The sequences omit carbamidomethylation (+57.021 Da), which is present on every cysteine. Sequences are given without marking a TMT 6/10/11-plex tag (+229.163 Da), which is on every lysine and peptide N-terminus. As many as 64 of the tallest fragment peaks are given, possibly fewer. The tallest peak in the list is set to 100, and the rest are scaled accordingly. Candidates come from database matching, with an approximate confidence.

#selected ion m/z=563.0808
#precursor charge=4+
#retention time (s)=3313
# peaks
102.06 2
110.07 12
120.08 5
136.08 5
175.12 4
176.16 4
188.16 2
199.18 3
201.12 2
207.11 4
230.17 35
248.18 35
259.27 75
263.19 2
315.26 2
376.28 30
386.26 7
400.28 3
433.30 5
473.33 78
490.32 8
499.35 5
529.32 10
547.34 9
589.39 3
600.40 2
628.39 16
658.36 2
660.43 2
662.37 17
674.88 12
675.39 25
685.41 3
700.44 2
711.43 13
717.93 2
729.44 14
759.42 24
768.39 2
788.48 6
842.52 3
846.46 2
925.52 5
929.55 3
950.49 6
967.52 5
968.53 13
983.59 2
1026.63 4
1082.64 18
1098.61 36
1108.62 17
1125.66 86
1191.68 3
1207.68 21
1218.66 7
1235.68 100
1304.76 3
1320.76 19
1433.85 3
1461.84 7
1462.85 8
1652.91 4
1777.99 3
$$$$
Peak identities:
376.28	y1 +K
473.33	y2 +P
675.39	y4 +SD
788.48	y5 +I
386.26	b2 +GV
499.35	b3 +I
628.39	b4 +E
983.59	b8
1098.61	b9 +D
1235.68	b10 +H
674.88	b11^2+ +I
1461.84	b12 +I
1218.66	b10-NH3
600.40	a4
1207.68	a10
1433.85	a12
201.12	int. IS
102.06	imm E
110.07	imm H
230.17	tag ion
1462.85	b12 isotope
Candidate: GVIEAAGRDHIIISDPK
ID confidence: 99%
Modified residues: only the fixed ones
Calculated monoisotopic mass: 2248.2945 Da
Precursor mass error: -0.2 ppm
Matched intensity: 48%
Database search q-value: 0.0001
Protein match: Spore coat protein GerQ (gerQ, P39620)
Protein's organism: Bacillus subtilis
Stretches of unproven order: G1-V2, A5-R8, S14-D15

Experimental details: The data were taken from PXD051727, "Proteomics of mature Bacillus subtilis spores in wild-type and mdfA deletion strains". Sampled organism(s): Bacillus subtilis PY79. Experimental condition: strain: PY79; material: mature spores; extract: high pH reversed-phase peptide fraction; fraction: 4. The peptides result from digestion with trypsin. These spectra were measured on Orbitrap Fusion.